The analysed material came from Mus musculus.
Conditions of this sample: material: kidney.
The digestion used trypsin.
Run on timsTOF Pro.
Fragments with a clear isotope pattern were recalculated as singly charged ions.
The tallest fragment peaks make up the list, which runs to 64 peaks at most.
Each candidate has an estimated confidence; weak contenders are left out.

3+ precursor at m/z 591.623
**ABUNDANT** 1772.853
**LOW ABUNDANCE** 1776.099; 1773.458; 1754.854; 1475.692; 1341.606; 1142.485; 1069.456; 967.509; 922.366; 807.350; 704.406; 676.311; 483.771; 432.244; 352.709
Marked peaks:
432.24  y4
676.31  y6 +ED
807.35  y7 +M
922.37  y8 +D
1069.46  y9 +F
1475.69  y13
704.41  b6
352.71  b6²⁺
1341.61  b11
1772.85  prec
Hits: {"PK(+72.02)VVHAFDMEDLGDK": "40%"}
Observed mass: 1771.847 Da